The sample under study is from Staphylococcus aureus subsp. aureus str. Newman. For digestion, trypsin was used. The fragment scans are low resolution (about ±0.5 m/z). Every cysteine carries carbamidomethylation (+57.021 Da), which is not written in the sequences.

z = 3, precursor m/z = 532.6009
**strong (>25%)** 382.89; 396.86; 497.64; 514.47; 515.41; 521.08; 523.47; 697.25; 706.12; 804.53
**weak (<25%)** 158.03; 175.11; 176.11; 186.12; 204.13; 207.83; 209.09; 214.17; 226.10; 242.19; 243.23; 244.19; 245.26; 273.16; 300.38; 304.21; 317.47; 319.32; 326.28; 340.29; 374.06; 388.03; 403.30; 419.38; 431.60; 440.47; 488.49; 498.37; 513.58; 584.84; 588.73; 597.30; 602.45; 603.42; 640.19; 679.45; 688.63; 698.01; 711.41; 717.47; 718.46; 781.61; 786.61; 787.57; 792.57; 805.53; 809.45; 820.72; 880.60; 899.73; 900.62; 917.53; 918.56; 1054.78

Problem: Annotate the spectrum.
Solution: 175.11 y1, 304.21 y2, 403.30 y3, 602.45 y5, 717.47 y6, 804.53 y7, 917.53 y8, 584.84 y10^2, 706.12 y12^2, 186.12 b2, 300.38 b3, 679.45 b6, 340.29 b6^2, 792.57 b7, 396.86 b7^2, 440.47 b8^2, 497.64 b9^2, 597.30 b11^2, 711.41 b13^2, 388.03 b7-18^2, 603.42 y5 iso1, 718.46 y6 iso1, 805.53 y7 iso1, 918.56 y8 iso1

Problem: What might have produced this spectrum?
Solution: GKNQNHLSDAQVER (0.99)